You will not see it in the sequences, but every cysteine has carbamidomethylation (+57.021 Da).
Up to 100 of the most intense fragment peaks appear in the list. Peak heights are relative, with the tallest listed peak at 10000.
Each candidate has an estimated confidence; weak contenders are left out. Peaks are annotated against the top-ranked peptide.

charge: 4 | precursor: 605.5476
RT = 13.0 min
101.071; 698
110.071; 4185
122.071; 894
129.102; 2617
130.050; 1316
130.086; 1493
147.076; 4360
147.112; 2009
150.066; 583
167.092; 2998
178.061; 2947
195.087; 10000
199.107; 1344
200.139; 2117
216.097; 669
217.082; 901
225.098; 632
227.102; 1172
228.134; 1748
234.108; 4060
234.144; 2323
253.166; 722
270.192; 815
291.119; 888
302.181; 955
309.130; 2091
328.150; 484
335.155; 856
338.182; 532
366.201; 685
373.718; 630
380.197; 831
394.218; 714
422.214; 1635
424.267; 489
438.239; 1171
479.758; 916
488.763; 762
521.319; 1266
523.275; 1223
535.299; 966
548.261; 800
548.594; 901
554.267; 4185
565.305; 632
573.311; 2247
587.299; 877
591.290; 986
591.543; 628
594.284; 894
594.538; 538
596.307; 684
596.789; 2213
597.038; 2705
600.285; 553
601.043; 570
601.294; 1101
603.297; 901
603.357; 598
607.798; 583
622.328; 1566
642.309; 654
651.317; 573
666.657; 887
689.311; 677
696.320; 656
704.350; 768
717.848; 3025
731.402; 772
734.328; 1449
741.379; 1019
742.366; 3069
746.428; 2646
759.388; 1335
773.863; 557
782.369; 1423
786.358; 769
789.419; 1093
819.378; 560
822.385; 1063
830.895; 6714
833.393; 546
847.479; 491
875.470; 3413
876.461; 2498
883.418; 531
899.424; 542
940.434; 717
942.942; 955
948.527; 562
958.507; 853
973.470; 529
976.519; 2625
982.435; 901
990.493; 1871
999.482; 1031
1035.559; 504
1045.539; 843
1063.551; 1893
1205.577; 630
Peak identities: [(147.112, "y1"), (234.144, "y2"), (603.357, "y5"), (302.181, "y5(2+)"), (789.419, "y7"), (990.493, "y9"), (1205.577, "y11"), (603.297, "y11(2+)"), (717.848, "y13(2+)"), (782.369, "y14(2+)"), (830.895, "y15(2+)"), (554.267, "y15(3+)"), (899.424, "y16(2+)"), (942.942, "y17(2+)"), (999.482, "y18(2+)"), (666.657, "y18(3+)"), (704.350, "y19(3+)"), (742.366, "y20(3+)"), (591.290, "y21(4+)"), (195.087, "b2"), (309.130, "b3"), (422.214, "b4"), (535.299, "b5"), (622.328, "b6"), (759.388, "b7"), (380.197, "b7(2+)"), (607.798, "b11(2+)"), (651.317, "b12(2+)"), (696.320, "b19(3+)"), (129.102, "y1-H2O"), (130.086, "y1-NH3"), (973.470, "y9-NH3"), (594.284, "y11-H2O(2+)"), (773.863, "y14-NH3(2+)"), (822.385, "y15-NH3(2+)"), (291.119, "b3-H2O"), (741.379, "b7-H2O"), (642.309, "b12-H2O(2+)"), (167.092, "a2"), (394.218, "a4"), (601.043, "precursor-H2O(4+)"), (601.294, "precursor-NH3(4+)"), (199.107, "int. PE-CO"), (200.139, "int. NI-CO"), (216.097, "int. QS"), (225.098, "int. SH"), (227.102, "int. PE"), (228.134, "int. NI"), (328.150, "int. PET"), (338.182, "int. LSH"), (101.071, "immonium Q"), (110.071, "immonium H"), (591.543, "y21(4+)+i")]
Possible sequences:
* GHNILSHPETQSQNSADRNVSK | very strong, 99%
Modifications: none; Monoisotopic mass: 2418.1636 Da; Explained intensity: 58%; Backbone bonds with an ion: 17 of 21; From protein: Cardiomyopathy-associated protein 5 (CMYA5, Q8N3K9); Protein positions: 3121-3142; Observed mass: 2418.161 Da
Looks chimeric with: LRGPPPQETSQ (2+, m/z 605.31): y1 147.076, y2 234.108, b2 270.192, y3 335.155, b4 424.267, b5 521.319, y6 689.311, b7 746.428, y7 786.358, b8 875.470, y8 883.418, y9 940.434, b9 976.519, b10 1063.551

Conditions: Source species: Homo sapiens. Sample conditions: material: right atrium biopsy; clinical group: mitral valve regurgitation; fraction: 2. Proteolysis: trypsin. Acquisition details: instrument Q Exactive, fragmentation HCD.